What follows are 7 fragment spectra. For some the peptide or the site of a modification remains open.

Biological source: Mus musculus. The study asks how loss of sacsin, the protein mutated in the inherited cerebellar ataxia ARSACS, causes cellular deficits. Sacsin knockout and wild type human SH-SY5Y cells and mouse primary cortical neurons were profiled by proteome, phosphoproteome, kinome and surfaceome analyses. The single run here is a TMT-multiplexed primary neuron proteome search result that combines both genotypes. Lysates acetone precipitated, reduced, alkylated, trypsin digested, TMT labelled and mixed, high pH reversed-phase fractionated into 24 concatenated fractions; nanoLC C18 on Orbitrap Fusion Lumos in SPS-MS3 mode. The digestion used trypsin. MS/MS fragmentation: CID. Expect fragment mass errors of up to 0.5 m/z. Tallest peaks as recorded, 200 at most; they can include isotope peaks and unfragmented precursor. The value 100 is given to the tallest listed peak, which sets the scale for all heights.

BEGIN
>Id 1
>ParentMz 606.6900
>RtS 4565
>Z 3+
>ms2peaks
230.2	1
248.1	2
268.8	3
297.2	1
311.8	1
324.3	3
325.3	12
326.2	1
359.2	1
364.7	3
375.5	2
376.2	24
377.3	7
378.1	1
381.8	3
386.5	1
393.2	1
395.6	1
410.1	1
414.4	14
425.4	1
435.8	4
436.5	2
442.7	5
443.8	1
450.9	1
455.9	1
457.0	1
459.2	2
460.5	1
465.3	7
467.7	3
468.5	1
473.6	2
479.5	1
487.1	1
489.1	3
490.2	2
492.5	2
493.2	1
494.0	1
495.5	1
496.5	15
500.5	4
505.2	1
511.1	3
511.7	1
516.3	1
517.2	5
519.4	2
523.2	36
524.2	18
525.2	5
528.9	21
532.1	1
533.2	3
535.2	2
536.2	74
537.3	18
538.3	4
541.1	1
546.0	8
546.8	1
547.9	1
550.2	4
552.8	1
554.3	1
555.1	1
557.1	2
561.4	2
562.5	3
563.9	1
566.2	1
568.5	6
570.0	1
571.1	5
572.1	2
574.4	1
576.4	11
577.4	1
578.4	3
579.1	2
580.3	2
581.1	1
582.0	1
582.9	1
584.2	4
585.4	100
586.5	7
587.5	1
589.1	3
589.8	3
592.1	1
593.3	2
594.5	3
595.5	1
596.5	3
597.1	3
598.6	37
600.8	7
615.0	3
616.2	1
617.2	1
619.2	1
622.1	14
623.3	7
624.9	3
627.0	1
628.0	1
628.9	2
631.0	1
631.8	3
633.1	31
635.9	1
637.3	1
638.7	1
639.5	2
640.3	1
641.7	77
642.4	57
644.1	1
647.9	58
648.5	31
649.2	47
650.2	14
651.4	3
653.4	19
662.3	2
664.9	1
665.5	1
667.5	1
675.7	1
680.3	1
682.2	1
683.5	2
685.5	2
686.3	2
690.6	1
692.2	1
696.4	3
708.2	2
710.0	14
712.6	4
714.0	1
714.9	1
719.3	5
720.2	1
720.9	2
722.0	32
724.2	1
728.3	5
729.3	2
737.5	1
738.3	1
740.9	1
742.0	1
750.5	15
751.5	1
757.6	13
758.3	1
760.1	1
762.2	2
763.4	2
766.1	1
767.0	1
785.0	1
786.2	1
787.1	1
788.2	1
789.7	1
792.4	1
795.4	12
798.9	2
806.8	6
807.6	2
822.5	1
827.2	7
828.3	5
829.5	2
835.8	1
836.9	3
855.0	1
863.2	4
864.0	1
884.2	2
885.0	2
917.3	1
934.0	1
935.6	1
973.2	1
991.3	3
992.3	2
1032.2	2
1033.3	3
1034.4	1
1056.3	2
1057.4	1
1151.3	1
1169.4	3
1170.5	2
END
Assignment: [TMT6plex]-SANILVGN[Deamidated]GLIC[Carbamidomethyl]K[TMT6plex] (confident)
Modifications: a TMT 6/10/11-plex tag on the N-terminus, deamidation on N8, carbamidomethylation on C12 and a TMT 6/10/11-plex tag on K13
Precursor mass error: -0.3 ppm
Protein: Tyrosine-protein kinase Fyn (Fyn, P39688)
Annotation: 325.3 [y(3)++], 376.2 [y(1)+], 377.3 [y(1)+ isotope], 414.4 [b(6)++], 496.5 [y(7)++], 528.9 [b(9)++], 536.2 [y(2)+], 537.3 [y(2)+ isotope], 546.0 [y(8)++], 576.4 [b(10)-H2O++], 585.4 [b(10)++], 633.1 [b(11)-H2O++], 641.7 [b(11)++], 649.2 [y(3)+], 650.2 [y(3)+ isotope], 722.0 [b(12)++], 728.3 [b(5)+], 729.3 [b(5)+ isotope]

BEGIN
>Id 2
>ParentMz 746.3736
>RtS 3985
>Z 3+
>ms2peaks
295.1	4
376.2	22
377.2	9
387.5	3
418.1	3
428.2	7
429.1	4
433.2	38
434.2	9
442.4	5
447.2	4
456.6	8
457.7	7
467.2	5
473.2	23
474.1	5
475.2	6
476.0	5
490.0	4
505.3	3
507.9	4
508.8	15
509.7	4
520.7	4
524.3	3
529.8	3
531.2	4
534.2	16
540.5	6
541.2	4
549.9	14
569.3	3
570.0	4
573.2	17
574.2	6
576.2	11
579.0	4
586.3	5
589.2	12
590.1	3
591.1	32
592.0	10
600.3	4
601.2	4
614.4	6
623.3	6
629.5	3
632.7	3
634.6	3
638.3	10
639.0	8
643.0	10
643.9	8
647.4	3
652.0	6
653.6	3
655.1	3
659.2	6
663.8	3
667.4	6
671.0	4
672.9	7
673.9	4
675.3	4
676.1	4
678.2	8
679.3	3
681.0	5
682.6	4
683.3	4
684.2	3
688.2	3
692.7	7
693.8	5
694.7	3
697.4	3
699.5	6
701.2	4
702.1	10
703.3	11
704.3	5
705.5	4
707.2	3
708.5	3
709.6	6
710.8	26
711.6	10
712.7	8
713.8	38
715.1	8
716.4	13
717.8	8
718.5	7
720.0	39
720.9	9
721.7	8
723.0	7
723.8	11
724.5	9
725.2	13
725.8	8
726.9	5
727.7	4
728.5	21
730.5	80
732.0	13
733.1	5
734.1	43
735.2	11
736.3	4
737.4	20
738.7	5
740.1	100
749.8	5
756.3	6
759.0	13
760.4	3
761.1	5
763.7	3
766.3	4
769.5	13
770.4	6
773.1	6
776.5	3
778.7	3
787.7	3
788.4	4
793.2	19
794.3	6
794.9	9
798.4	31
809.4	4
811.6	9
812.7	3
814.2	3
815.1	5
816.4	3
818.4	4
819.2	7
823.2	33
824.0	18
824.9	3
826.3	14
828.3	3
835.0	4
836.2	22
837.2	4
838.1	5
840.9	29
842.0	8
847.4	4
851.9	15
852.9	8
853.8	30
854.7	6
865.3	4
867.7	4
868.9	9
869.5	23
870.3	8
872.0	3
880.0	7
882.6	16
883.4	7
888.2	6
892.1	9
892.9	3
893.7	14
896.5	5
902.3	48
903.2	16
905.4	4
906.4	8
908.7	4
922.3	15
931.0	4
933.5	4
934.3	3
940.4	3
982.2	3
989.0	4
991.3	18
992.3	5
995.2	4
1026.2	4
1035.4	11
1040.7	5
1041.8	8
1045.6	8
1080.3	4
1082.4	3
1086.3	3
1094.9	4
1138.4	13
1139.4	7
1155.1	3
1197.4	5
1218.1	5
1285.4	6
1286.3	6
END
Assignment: no peptide assigned

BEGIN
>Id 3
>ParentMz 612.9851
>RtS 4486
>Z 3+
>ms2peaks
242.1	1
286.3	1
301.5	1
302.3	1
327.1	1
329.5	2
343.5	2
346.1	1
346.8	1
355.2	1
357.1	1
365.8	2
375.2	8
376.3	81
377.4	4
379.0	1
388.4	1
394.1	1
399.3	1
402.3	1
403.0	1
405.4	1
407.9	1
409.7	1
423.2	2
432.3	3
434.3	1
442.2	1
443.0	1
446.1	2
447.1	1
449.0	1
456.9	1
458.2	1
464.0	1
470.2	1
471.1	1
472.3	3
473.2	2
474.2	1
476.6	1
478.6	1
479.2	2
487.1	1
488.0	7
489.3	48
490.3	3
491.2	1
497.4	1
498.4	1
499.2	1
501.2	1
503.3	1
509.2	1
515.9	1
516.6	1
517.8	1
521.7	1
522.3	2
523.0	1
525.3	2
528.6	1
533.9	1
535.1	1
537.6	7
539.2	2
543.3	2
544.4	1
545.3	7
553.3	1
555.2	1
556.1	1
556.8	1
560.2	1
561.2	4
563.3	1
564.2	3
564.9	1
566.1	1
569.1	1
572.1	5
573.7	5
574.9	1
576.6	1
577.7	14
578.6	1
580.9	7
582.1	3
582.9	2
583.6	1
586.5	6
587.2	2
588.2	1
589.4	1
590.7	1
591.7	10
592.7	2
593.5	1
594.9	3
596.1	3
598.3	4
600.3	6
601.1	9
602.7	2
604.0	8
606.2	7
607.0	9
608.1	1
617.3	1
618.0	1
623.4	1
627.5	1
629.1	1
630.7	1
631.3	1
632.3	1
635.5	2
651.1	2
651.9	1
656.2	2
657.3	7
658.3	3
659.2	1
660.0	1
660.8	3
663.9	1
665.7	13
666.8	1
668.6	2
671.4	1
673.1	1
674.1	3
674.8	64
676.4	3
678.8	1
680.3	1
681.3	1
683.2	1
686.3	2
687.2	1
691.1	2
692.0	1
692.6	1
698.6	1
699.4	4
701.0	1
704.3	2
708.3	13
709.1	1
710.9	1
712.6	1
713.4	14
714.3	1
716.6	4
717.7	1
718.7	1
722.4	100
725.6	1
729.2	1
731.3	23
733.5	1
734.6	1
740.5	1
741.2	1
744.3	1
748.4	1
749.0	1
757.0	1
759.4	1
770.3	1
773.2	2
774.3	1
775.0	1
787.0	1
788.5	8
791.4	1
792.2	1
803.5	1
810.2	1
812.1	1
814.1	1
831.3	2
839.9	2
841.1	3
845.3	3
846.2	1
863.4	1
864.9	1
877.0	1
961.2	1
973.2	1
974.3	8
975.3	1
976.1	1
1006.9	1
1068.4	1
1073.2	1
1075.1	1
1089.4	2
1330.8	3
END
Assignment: [TMT6plex]-LEGQMGEDGN[Deamidated]SIK[TMT6plex] (leaning)
Annotation: 375.2 [y(5)++], 376.3 [y(1)+], 377.4 [y(1)+ isotope], 432.3 [y(6)++], 489.3 [y(2)+], 490.3 [y(2)+ isotope], 525.3 [y(8)++], 545.3 [b(8)++], 573.7 [b(9)++], 607.0 [precursor-H2O+++], 657.3 [b(4)+], 658.3 [b(4)+ isotope], 665.7 [b(11)-H2O++], 674.8 [b(11)++], 722.4 [b(12)-H2O++], 731.3 [b(12)++], 788.5 [b(5)+], 845.3 [b(6)+], 846.2 [b(6)+ isotope], 1089.4 [b(8)+]

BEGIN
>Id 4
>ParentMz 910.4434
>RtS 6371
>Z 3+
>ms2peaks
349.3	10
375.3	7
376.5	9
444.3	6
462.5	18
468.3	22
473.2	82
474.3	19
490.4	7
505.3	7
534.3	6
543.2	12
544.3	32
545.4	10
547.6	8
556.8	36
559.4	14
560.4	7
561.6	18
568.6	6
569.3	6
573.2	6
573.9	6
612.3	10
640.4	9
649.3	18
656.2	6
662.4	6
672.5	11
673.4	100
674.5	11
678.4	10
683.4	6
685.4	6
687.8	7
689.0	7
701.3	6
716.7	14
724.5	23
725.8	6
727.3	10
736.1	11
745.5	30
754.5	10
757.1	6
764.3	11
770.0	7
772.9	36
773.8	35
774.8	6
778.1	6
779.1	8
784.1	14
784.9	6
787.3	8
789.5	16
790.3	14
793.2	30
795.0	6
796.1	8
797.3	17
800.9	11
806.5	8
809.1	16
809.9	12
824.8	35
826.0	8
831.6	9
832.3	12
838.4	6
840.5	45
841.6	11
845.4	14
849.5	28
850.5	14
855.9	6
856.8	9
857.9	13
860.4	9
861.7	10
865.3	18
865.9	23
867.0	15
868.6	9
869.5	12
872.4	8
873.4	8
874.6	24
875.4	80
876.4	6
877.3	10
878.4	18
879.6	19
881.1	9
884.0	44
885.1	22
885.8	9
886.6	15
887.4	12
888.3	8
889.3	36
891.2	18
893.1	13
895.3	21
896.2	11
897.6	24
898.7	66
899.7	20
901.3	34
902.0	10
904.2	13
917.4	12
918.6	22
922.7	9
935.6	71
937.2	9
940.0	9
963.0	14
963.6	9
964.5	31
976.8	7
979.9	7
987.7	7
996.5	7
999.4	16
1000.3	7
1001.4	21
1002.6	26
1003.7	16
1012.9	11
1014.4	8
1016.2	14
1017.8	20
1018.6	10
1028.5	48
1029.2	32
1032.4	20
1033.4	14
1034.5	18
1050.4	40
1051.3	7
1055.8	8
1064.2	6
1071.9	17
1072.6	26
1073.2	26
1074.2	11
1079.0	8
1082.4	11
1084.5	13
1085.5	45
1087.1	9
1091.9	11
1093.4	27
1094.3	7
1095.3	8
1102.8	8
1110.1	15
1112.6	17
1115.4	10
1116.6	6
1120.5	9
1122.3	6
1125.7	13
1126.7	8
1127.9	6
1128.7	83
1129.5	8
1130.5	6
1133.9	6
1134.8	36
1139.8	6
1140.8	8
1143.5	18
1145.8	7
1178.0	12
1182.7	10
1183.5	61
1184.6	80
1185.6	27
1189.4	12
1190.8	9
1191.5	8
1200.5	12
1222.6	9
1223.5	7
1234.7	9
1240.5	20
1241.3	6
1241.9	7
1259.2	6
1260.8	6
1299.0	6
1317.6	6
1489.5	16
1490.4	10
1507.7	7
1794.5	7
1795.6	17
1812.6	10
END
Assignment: [TMT6plex]-TDLNPDNLQGGD[Dehydrated]DLDPNYVLSSR (tentative); alternatively [TMT6plex]-TDLNPDNLQGGDD[Dehydrated]LDPNYVLSSR (tentative); alternatively [TMT6plex]-TDLNPDNLQGGDDLD[Dehydrated]PNYVLSSR (doubtful)
Protein: Creatine kinase B-type (Ckb, Q04447)
Annotation (first sequence): 349.3 [y(3)+], 444.3 [y(4)-H2O+], 559.4 [b(3)+], 561.6 [y(5)+], 673.4 [b(4)+], 674.5 [b(4)+ isotope], 724.5 [y(6)+], 745.5 [y(14)++], 784.1 [b(13)++], 838.4 [y(7)+], 840.5 [b(14)++], 865.9 [y(16)++], 935.6 [y(8)+], 999.4 [b(7)+], 1000.3 [b(7)+ isotope], 1050.4 [y(9)+], 1051.3 [y(9)+ isotope], 1112.6 [b(8)+], 1134.8 [b(19)++], 1234.7 [b(21)++]

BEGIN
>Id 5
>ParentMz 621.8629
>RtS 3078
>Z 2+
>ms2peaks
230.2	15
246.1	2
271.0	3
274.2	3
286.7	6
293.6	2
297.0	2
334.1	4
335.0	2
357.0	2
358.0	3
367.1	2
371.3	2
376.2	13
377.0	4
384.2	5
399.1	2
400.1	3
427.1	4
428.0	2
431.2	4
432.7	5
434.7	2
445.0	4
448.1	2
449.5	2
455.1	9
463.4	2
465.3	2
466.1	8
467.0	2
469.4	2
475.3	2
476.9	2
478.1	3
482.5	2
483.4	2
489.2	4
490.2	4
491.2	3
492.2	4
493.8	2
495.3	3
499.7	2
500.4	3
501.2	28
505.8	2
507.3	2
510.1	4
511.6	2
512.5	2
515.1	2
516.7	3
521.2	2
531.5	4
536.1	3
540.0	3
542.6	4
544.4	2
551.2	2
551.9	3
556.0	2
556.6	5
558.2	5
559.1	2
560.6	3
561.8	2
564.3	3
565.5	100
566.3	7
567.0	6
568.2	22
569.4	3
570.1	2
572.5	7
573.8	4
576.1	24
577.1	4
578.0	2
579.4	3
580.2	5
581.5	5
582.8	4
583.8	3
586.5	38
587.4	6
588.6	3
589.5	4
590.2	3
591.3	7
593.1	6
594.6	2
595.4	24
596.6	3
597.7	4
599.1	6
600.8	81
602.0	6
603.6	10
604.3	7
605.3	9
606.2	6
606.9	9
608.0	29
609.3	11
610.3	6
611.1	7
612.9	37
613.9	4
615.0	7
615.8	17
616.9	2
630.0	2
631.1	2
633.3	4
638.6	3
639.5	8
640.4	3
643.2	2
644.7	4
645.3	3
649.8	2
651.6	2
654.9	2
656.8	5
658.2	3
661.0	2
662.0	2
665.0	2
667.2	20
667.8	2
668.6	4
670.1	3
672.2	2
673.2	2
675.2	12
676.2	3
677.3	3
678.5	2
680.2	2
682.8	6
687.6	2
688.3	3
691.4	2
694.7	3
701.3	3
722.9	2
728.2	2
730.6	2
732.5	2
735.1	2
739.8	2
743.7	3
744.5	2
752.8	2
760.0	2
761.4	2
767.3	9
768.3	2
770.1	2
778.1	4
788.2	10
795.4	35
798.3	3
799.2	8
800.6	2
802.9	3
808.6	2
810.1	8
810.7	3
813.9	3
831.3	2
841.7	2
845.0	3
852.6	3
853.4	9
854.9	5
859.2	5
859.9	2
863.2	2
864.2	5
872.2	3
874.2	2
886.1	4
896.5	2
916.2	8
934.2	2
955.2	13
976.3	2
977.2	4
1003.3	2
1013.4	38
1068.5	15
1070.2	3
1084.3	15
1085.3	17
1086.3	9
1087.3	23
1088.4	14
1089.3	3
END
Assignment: [TMT6plex]-PGALVQC[Carbamidomethyl]LR (confident)
Modifications: a TMT 6/10/11-plex tag on the N-terminus and carbamidomethylation on C7
Precursor mass error: -0.4 ppm
Protein: Dual E2 ubiquitin-conjugating enzyme/E3 ubiquitin-protein ligase BIRC6 (Birc6, O88738)
Annotation: 384.2 [b(2)+], 427.1 [a(3)+], 448.1 [y(3)+], 455.1 [b(3)+], 568.2 [b(4)+], 569.4 [b(4)+ isotope], 576.1 [y(4)+], 577.1 [y(4)+ isotope], 612.9 [precursor-H2O++], 667.2 [b(5)+], 675.2 [y(5)+], 676.2 [y(5)+ isotope], 788.2 [y(6)+], 795.4 [b(6)+], 916.2 [y(8)+], 1068.5 [b(8)+]

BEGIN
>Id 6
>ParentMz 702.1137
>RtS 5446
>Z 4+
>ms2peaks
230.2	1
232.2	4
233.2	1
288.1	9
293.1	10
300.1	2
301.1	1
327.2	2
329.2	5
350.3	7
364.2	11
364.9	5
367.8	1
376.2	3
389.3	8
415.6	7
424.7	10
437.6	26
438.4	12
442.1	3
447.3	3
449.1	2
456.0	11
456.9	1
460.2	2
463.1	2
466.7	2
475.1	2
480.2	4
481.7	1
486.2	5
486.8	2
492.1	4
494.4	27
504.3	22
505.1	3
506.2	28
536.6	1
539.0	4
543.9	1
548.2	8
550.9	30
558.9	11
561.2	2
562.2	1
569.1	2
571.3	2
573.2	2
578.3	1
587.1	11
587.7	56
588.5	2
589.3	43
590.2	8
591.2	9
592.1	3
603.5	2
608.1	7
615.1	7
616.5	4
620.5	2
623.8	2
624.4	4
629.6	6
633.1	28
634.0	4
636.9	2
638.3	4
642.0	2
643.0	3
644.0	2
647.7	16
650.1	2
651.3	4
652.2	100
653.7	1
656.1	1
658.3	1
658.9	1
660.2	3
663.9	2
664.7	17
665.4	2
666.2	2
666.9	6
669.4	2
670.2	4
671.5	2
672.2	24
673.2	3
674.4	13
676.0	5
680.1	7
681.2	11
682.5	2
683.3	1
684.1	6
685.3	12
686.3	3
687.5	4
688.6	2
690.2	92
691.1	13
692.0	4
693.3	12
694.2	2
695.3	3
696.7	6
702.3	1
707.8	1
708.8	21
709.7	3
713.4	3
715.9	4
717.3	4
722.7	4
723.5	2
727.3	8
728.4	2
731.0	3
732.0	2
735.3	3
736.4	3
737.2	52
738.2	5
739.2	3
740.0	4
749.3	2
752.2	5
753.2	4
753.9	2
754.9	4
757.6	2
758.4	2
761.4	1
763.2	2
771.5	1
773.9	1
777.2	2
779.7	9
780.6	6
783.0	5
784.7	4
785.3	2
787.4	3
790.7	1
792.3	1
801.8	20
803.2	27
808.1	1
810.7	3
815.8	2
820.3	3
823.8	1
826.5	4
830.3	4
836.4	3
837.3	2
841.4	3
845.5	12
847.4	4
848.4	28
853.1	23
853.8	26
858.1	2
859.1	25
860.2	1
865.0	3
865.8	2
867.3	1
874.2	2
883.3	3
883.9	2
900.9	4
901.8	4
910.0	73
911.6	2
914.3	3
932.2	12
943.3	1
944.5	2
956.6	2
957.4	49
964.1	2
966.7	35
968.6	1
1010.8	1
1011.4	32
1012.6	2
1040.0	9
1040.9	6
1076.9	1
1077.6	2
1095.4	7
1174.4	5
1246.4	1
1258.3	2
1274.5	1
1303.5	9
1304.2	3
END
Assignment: [TMT6plex]-VNFHFILFNNVDGH[Carbamidomethyl]LYELDGR (leaning)
Annotation: 232.2 [y(2)+], 364.2 [b(4)++], 437.6 [b(5)++], 460.2 [y(4)+], 494.4 [b(6)++], 550.9 [b(7)++], 558.9 [y(9)++], 589.3 [y(5)+], 590.2 [y(5)+ isotope], 647.7 [b(14)+++], 681.2 [b(9)++], 727.3 [b(4)+], 728.4 [b(4)+ isotope], 845.5 [b(12)++], 848.4 [y(7)-NH3+], 853.8 [y(14)++], 859.1 [b(19)+++], 910.0 [y(15)++], 966.7 [y(16)++], 1040.0 [y(17)++]

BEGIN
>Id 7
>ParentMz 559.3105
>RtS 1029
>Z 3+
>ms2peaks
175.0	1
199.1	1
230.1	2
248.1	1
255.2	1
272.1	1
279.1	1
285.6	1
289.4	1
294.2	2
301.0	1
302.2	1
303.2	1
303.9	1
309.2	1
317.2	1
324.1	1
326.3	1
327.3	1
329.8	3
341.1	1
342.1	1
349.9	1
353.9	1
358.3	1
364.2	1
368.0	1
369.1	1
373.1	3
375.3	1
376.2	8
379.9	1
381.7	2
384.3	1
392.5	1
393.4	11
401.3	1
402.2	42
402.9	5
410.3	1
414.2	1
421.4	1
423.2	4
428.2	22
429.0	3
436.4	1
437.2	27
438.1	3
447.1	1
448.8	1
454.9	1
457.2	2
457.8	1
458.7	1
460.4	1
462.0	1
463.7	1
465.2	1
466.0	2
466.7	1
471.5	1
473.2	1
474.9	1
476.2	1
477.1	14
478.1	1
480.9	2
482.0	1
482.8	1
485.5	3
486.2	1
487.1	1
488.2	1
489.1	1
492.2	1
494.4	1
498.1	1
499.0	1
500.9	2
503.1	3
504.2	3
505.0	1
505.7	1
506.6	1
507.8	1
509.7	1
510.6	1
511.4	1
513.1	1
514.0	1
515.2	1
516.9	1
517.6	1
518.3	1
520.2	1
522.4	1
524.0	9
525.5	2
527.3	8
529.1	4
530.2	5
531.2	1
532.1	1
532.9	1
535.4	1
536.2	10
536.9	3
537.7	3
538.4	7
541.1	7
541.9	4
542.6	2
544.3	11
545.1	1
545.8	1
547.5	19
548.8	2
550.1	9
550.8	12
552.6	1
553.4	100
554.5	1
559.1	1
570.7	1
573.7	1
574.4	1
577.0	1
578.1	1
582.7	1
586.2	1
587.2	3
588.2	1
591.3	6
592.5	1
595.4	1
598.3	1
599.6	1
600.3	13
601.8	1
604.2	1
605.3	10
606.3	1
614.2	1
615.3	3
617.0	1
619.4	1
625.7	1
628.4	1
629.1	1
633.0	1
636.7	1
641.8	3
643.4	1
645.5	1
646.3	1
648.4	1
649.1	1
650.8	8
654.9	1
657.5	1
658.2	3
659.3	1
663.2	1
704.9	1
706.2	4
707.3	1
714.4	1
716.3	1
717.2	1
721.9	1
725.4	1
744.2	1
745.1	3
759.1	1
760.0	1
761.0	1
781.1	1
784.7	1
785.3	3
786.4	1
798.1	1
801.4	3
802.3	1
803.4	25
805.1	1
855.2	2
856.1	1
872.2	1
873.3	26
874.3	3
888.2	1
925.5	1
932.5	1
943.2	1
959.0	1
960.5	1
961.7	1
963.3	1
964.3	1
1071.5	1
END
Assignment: [TMT6plex]-YHGASQPTQTK[TMT6plex] (confident)
Modifications: a TMT 6/10/11-plex tag on the N-terminus and a TMT 6/10/11-plex tag on K11
Precursor mass error: +0.1 ppm
Protein: Calcium uptake protein 1, mitochondrial (Micu1, Q8VCX5)
Annotation: 373.1 [b(5)++], 376.2 [y(1)+], 393.4 [y(5)-H2O++ or b(1)+], 402.2 [y(5)++], 428.2 [b(6)-H2O++], 437.2 [b(6)++], 477.1 [y(2)+], 478.1 [y(2)+ isotope], 485.5 [b(7)++], 527.3 [b(8)-H2O++], 530.2 [b(2)+], 531.2 [b(2)+ isotope], 536.2 [b(8)++ or y(8)-H2O++], 553.4 [precursor-H2O+++], 600.3 [b(9)++], 605.3 [y(3)+], 606.3 [y(3)+ isotope], 650.8 [b(10)++], 658.2 [b(4)+], 659.3 [b(4)+ isotope], 706.2 [y(4)+], 707.3 [y(4)+ isotope], 745.1 [b(5)+], 785.3 [y(5)-H2O+], 786.4 [y(5)-H2O+ isotope], 803.4 [y(5)+], 873.3 [b(6)+], 874.3 [b(6)+ isotope]